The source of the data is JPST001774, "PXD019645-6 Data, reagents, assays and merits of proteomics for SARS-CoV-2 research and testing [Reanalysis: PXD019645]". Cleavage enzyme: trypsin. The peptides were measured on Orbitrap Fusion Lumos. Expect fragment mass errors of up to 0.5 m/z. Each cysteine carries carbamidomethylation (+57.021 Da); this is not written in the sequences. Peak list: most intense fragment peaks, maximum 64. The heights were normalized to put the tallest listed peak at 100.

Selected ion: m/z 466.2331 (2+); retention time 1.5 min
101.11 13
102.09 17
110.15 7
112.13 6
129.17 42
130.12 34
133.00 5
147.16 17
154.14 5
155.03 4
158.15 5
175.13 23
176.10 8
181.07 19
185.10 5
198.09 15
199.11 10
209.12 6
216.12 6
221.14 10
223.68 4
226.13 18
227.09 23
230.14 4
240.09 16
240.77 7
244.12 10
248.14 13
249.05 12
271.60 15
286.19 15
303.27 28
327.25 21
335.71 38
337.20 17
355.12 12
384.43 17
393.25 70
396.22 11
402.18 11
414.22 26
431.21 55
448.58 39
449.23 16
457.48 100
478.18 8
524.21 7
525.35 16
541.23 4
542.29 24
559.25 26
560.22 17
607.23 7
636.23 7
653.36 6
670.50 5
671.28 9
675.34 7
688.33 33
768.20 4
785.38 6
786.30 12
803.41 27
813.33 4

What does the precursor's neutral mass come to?
A neutral mass of 930.452 Da follows from (m/z − 1.00728) × 2.

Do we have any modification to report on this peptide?
The answer is no.

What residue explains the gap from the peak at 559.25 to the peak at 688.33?
Here the gap is 129.08, a match for glutamate (E) with its residue mass of 129.04.

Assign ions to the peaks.
147.16 (y1+), 303.27 (y2+), 431.21 (y3+), 559.25 (y4+), 688.33 (y5+), 803.41 (y6+), 402.18 (y6++), 244.12 (b2+), 129.17 (y1-H2O+), 286.19 (y2-NH3+), 414.22 (y3-NH3+), 542.29 (y4-NH3+), 671.28 (y5-NH3+), 786.30 (y6-NH3+), 226.13 (b2-H2O+), 227.09 (b2-NH3+), 355.12 (b3-H2O+), 768.20 (b6-NH3+), 101.11 (a1+), 216.12 (a2+), 393.25 (b6++ or y6-H2O++), 457.48 (p-H2O++)

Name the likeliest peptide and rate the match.
- QDEQQRK (0.99)

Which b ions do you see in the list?
b2.

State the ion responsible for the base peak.
Ion p-H2O++ is the peak at m/z 457.48: the whole peptide after loss of water.

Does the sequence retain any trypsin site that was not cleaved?
1, C-terminal to R6.